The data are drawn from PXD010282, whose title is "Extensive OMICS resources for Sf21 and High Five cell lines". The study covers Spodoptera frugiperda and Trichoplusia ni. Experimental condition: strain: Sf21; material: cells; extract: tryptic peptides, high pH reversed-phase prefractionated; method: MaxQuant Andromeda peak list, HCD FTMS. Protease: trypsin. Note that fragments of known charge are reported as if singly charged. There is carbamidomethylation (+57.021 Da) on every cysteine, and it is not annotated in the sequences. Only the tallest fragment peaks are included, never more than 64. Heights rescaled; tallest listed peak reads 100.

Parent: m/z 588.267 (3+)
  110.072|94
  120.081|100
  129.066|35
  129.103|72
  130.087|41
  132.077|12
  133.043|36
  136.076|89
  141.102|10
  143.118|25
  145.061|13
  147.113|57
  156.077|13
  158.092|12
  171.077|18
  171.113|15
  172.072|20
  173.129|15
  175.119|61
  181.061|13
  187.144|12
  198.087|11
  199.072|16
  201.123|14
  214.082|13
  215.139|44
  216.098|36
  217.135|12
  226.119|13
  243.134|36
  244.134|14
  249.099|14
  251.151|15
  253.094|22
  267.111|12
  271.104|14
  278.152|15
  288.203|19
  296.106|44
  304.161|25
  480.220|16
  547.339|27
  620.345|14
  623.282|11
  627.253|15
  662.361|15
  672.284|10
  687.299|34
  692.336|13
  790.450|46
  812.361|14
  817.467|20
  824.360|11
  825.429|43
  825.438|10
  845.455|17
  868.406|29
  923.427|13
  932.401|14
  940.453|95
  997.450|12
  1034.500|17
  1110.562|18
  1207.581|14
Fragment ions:
  147.113 y1
  547.339 y4
  662.361 y5
  825.429 y6
  940.453 y7
  1110.562 y9
  216.098 b2
  129.103 y1-H2O
  130.087 y1-NH3
  923.427 y7-NH3
  1207.581 y10-NH3
  198.087 b2-H2O
  199.072 b2-NH3
  120.081 immonium F
  133.043 immonium C(cam)
  136.076 immonium Y
Shortlist: {"TNCYNGIDYDRPFK": "99%"}
Modified residues: only the fixed ones; Elemental formula: C77H111N21O25S; Monoisotopic mass: 1761.7781 Da; Backbone bonds with an ion: 7 of 13; Precursor neutral mass: 1761.779 Da; Peptide ends: one end was not made by the enzyme